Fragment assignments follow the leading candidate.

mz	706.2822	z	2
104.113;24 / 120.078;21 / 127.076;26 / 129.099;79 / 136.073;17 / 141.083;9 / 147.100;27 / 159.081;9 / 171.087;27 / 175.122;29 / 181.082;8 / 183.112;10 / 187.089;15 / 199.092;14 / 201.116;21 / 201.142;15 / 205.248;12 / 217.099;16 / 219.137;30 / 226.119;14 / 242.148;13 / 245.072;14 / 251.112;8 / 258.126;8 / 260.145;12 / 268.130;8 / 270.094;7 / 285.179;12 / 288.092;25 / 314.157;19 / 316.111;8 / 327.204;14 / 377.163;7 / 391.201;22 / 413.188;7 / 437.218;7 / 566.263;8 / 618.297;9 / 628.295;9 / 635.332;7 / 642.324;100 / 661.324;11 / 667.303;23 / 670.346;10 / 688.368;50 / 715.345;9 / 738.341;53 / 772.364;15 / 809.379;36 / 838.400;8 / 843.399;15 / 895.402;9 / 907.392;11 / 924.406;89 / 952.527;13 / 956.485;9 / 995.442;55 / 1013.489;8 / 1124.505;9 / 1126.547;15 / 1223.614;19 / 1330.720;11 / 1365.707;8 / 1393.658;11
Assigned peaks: {"175.122": "y(1)", "437.218": "y(3)", "566.263": "y(4)", "667.303": "y(5)", "738.341": "y(6)", "809.379": "y(7)", "924.406": "y(8)", "995.442": "y(9)", "1124.505": "y(10)", "907.392": "y(8)-NH3", "120.078": "immonium F"}
Proposed sequence: GDDEAN[Deamidated]AATEFDR - 0.99
Formula: C56H82N16O27
Calculated mass: 1410.5535 Da
Precursor mass error: -2.6 ppm
Matched intensity: 27%
Neutral mass: 1410.550 Da
Residues whose order the peaks leave open: G1-D3, F11-D12

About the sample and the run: Proteins were subjected to digestion with trypsin.